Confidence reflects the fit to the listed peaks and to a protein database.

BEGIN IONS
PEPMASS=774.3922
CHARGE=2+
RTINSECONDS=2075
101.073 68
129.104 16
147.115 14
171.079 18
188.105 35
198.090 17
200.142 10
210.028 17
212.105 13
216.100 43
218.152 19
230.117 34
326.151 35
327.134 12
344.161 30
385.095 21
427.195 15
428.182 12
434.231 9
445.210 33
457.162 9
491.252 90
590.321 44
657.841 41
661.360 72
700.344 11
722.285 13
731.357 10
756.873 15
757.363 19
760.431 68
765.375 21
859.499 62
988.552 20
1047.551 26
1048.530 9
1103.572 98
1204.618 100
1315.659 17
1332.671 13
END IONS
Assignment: NTQTN[Deamidated]EVVAVGSEAK, probability 99%
Modified residues: deamidation on N5; Elemental formula: C63H106N18O27; Calculated mass: 1546.7475 Da; Mass error: +14.4 ppm; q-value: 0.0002; Measured neutral mass: 1546.770 Da
Fragment matches: 101.073 (Q immonium); 129.104 (y1-H2O); 147.115 (y1); 188.105 (a2); 198.090 (b2-H2O); 200.142 (y2-H2O); 212.105 (int. TQ-H2O); 216.100 (b2); 218.152 (y2); 230.117 (int. TQ); 326.151 (b3-H2O); 327.134 (b3-NH3); 344.161 (b3); 427.195 (b4-H2O); 428.182 (b4-NH3); 434.231 (y4); 445.210 (b4); 491.252 (y5); 590.321 (y6); 657.841 (y13-H2O++); 661.360 (y7); 760.431 (y8); 859.499 (y9); 988.552 (y10); 1103.572 (y11); 1204.618 (y12); 1315.659 (y13-NH3); 1332.671 (y13)

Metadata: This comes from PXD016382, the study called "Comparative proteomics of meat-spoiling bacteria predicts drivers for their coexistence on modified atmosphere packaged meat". Sample details: material: bacterial cells; medium: meat simulation medium; time: exponential growth phase. The protein sample was treated with trypsin for digestion. Which instrument and fragmentation? Q Exactive HF-X and HCD.